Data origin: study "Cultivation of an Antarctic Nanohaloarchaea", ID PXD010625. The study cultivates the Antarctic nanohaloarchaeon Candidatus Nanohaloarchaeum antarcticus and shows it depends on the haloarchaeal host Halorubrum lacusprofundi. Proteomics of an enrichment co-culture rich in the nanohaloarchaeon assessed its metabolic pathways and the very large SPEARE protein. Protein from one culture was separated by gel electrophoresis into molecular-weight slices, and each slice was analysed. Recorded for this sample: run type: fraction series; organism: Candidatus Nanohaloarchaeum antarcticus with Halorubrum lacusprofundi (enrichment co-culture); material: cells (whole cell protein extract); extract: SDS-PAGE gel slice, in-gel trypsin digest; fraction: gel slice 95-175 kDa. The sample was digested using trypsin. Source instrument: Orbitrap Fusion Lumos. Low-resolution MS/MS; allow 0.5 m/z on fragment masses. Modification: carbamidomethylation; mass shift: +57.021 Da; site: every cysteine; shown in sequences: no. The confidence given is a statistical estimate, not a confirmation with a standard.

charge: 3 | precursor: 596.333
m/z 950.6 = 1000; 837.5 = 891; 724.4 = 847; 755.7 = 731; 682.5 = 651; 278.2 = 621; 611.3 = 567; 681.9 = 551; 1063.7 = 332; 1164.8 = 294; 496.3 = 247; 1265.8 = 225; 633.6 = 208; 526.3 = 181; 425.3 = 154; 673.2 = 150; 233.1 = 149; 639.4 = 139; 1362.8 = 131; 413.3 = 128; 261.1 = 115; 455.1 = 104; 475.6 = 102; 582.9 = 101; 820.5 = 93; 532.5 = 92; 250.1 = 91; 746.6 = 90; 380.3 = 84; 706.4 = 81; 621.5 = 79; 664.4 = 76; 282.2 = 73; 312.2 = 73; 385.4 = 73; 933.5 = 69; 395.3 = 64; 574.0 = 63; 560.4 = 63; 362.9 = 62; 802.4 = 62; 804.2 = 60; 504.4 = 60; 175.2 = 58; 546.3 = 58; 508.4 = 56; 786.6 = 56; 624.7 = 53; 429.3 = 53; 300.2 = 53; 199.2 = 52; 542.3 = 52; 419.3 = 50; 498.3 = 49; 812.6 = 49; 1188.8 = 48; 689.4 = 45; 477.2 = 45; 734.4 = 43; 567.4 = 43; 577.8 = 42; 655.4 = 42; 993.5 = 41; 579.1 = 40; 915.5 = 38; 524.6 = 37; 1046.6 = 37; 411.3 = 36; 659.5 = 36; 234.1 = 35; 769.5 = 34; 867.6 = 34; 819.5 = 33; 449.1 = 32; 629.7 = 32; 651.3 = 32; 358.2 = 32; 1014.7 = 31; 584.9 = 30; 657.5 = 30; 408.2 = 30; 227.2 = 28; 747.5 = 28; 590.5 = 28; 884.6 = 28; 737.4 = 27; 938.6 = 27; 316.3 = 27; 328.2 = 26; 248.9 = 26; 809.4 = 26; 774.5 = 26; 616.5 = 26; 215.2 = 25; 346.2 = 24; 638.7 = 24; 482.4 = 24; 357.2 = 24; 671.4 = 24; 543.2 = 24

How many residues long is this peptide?
Its length is 15 residues.

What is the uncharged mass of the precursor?
The calculation (m/z − 1.00728) × 3 returns 1785.977 Da.

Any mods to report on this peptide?
Negative.

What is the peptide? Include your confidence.
YNFPTTILLLDALHR, probability 99%

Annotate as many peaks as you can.
175.2 is y1 | 250.1 is a2 | 261.1 is b2-NH3 | 278.2 is b2 | 312.2 is y2 | 425.3 is y3 or b3 | 455.1 is y12+++ | 475.6 is b8++ or y8++ | 496.3 is y4 | 532.5 is y9++ or b9++ | 582.9 is y10++ | 611.3 is y5 | 633.6 is y11++ | 673.2 is y12-H2O++ or b12-H2O++ | 681.9 is b12++ or y12++ | 706.4 is y6-H2O or b6-H2O | 724.4 is y6 or b6 | 746.6 is y13-H2O++ | 755.7 is y13++ | 812.6 is y14++ | 837.5 is y7 | 950.6 is y8 | 1063.7 is y9 | 1164.8 is y10 | 1265.8 is y11 | 1362.8 is y12 or b12

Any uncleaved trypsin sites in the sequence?
No missed sites.

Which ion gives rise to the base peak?
m/z: 950.6 | Ion: y8 | Description: the last 8 residues (LLLDALHR), charge 1+

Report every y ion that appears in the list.
y1, y2, y4, y5, y7, y8, y9, y10, y11, y12, y13 and y14.